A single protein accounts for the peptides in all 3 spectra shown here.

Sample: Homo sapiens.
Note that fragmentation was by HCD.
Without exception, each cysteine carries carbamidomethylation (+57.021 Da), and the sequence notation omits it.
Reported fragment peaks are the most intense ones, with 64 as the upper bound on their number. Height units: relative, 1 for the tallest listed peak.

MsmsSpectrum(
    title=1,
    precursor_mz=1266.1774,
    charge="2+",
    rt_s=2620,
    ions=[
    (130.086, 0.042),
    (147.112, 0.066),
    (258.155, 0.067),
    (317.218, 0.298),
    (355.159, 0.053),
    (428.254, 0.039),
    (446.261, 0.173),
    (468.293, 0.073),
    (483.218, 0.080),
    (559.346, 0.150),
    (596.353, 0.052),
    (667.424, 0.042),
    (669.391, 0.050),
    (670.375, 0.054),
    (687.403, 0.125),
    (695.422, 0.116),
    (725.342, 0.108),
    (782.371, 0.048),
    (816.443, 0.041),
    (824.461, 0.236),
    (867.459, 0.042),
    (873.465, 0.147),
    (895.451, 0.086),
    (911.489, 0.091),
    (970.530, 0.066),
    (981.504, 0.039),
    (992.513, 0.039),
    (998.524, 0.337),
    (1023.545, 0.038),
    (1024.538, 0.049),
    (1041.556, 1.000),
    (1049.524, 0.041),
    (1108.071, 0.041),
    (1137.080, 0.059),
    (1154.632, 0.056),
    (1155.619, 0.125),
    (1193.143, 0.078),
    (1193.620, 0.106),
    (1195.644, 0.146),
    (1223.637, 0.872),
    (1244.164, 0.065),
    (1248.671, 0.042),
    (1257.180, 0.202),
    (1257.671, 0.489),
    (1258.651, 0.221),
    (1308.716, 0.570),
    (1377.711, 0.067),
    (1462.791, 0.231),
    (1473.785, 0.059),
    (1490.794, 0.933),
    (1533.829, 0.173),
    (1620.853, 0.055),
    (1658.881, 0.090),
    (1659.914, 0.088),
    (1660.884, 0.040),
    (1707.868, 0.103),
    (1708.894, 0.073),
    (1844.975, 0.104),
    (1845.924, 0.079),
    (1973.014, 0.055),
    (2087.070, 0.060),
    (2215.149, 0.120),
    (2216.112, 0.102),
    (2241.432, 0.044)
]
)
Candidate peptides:
1. RTPIQVESSPQPGLPAGEQLEGLK | almost certain, 99%
Marked peaks:
- y1, 147.112
- y3, 317.218
- y4, 446.261
- y5, 559.346
- y6, 687.403
- y7, 816.443
- y8, 873.465
- y10, 1041.556
- y11, 1154.632
- y13, 1308.716
- y15, 1533.829
- y16, 1620.853
- y17, 1707.868
- b2, 258.155
- b4, 468.293
- b5, 596.353
- b6, 695.422
- b7, 824.461
- b8, 911.489
- b9, 998.524
- b11, 1223.637
- b13, 1377.711
- b14, 1490.794
- b16, 1658.881
- b19, 1973.014
- b21, 2215.149
- b21^2, 1108.071
- y1-NH3, 130.086
- y4-H2O, 428.254
- y6-H2O, 669.391
- y6-NH3, 670.375
- y10-H2O, 1023.545
- y10-NH3, 1024.538
- b9-NH3, 981.504
- b14-NH3, 1473.785
- a6, 667.424
- a9, 970.530
- a11, 1195.644
- a14, 1462.791
- prec-H2O^2, 1257.180
- prec-NH3^2, 1257.671
- internal PAGE, 355.159
- internal PAGEQ, 483.218

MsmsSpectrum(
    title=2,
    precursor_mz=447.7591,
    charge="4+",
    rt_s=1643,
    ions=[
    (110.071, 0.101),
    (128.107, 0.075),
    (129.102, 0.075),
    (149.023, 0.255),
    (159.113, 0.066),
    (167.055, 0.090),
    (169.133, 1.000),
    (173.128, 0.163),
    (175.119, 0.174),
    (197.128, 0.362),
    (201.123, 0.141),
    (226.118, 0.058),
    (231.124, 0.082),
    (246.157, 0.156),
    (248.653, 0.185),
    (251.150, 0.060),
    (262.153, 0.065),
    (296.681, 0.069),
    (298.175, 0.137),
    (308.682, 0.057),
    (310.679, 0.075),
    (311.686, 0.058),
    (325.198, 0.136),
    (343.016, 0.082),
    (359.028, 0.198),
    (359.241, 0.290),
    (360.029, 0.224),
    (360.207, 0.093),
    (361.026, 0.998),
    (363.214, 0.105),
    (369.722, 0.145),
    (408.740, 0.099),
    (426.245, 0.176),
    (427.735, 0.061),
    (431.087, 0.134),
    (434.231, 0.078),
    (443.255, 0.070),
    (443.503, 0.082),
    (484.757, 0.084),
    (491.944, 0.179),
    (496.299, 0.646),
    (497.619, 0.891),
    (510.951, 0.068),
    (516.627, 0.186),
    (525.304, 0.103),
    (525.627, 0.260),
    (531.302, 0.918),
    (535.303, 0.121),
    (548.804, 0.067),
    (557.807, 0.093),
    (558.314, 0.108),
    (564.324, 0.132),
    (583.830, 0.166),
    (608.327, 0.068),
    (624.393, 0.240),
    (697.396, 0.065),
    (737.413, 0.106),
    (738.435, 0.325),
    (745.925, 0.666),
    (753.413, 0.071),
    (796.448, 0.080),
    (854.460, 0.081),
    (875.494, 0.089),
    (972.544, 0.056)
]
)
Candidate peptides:
1. PVTPARPPPHNKHLAR | almost certain, 99%
Marked peaks:
- y1, 175.119
- y2, 246.157
- y3, 359.241
- y4, 496.299
- y4^2, 248.653
- y5, 624.393
- y6, 738.435
- y6^2, 369.722
- y7, 875.494
- y8, 972.544
- y9^2, 535.303
- y10^2, 583.830
- y12^2, 697.396
- y13^2, 745.925
- y13^3, 497.619
- y14^2, 796.448
- y14^3, 531.302
- y15^3, 564.324
- b2, 197.128
- b3, 298.175
- b6^2, 311.686
- b8^2, 408.740
- y13-NH3^2, 737.413
- a2, 169.133
- prec-H2O^4, 443.255
- prec-NH3^4, 443.503
- internal VT-CO, 173.128
- internal VT, 201.123
- internal HL, 251.150
- internal PAR, 325.198
- internal TPAR, 426.245
- H immonium, 110.071

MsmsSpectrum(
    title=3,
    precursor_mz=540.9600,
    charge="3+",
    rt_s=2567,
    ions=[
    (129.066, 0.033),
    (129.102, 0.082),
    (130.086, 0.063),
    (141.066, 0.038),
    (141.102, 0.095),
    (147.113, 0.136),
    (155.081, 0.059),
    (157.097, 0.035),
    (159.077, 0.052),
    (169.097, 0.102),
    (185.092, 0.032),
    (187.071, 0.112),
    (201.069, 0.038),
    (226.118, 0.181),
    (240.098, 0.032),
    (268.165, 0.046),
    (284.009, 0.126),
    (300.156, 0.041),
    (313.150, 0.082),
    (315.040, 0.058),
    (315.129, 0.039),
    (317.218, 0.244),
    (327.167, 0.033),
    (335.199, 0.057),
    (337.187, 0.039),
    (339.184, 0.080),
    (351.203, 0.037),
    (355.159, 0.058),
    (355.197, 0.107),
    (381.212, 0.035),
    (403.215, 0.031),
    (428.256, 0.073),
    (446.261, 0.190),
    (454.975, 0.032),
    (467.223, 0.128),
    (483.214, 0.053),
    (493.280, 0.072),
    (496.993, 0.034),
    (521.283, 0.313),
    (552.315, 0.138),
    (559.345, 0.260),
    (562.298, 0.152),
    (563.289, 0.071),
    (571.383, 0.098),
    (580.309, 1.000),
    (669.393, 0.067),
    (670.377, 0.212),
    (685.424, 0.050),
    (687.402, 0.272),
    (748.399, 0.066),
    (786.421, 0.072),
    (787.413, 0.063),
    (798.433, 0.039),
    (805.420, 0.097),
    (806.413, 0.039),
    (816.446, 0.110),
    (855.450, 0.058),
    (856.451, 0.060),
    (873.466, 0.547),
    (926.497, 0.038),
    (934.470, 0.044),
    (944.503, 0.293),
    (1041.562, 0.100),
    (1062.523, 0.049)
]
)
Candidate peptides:
1. SPQPGLPAGEQLEGLK | almost certain, 98%
Marked peaks:
- y1, 147.113
- y3, 317.218
- y4, 446.261
- y5, 559.345
- y6, 687.402
- y7, 816.446
- y8, 873.466
- y9, 944.503
- y10, 1041.562
- y10^2, 521.283
- b2, 185.092
- b3, 313.150
- b5, 467.223
- b6, 580.309
- b8, 748.399
- b9, 805.420
- b10, 934.470
- b11, 1062.523
- y1-H2O, 129.102
- y1-NH3, 130.086
- y6-H2O, 669.393
- y6-NH3, 670.377
- y6-H2O^2, 335.199
- y7-H2O, 798.433
- y8-H2O, 855.450
- y9-H2O, 926.497
- b6-H2O, 562.298
- b9-H2O, 787.413
- a2, 157.097
- a6, 552.315
- internal AG, 129.066
- internal PA-CO, 141.102
- internal PG, 155.081
- internal GE-CO, 159.077
- internal PA, 169.097
- internal GE, 187.071
- internal PQ, 226.118
- internal PGL, 268.165
- internal LEG, 300.156
- internal GEQ, 315.129
- internal PAGE, 355.159
- internal PQPGL, 493.280
- y8-H2O isotope, 856.451

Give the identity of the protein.
Cell division cycle-associated protein 3 (CDCA3, Q99618).

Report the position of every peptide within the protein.
PVTPARPPPHNKHLAR (8-23), RTPIQVESSPQPGLPAGEQLEGLK (36-59), SPQPGLPAGEQLEGLK (44-59).

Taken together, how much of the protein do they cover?
Of 268 residues, they cover 40 (15%).